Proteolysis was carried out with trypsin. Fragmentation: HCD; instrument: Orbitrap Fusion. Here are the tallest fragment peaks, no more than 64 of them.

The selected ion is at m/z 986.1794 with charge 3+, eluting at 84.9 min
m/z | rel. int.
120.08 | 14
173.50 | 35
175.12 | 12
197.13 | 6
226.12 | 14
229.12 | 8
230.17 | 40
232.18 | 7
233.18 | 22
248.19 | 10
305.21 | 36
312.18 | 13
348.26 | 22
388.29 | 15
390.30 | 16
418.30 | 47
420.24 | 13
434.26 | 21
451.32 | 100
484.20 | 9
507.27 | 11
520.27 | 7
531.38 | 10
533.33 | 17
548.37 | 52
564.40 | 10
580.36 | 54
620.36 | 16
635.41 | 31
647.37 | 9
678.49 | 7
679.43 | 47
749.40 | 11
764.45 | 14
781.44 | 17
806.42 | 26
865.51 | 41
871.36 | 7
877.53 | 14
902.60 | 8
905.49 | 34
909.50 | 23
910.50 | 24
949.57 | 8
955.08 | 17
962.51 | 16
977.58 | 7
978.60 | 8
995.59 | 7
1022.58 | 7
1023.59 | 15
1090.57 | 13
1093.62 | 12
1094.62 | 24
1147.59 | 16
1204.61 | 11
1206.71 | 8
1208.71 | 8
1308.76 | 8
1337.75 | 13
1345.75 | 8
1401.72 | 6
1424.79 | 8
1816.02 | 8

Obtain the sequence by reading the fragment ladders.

The precursor sits at m/z 986.1794 with charge 3+, so the neutral mass is 2955.516 Da.

y-ion ladder, read starting at the C-terminus, from H2O plus a proton (19.018):
y1 451.32: +432.30 = K(+304.21)
y2 580.36: +129.04 = E
y3 679.43: +99.07 = V
y4 865.51: +186.08 = W
y5 978.60: +113.09 = L/I
Going from the last y ion to the whole peptide (MH+): 1977.92 = an unread stretch

b series read N-terminus first; origin at a proton (1.007):
b1 420.24: +419.23 = D with the terminal +304.21
b2 507.27: +87.03 = S
b3 620.36: +113.09 = L/I
b4 749.40: +129.04 = E
b5 806.42: +57.02 = G
b6 905.49: +99.07 = V
b7 962.51: +57.02 = G
b8 1090.57: +128.06 = Q
b9 1147.59: +57.02 = G
b10 1204.61: +57.02 = G

Joining the ladders at b 1204.61 and y 978.60: 774.32 = an unread stretch

Reading, N- to C-terminus: (tmtpro)-DSLEGVGQGG[774.32]LWVEK(tmtpro) (unresolved stretches are given as masses). Mass does not tell L from I, so L stands for either.

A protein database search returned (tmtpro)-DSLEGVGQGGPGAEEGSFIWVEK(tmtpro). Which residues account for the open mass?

PGAEEGSF weighs 774.318, for the gap of 774.32.
The peptide's calculated mass is 2955.511 Da.

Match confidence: 99%
Marked peaks:
y1 +K(tmtpro) 451.32
y2 +E 580.36
y3 +V 679.43
y4 +W 865.51
y5 +I 978.60
b1 +(tmtpro)-D 420.24
b2 +S 507.27
b3 +L 620.36
b4 +E 749.40
b5 +G 806.42
b6 +V 905.49
b7 +G 962.51
b8 +Q 1090.57
b9 +G 1147.59
b10 +G 1204.61
internal PGA 226.12
internal PGAEE 484.20
immonium F 120.08
cleaved tag 305.21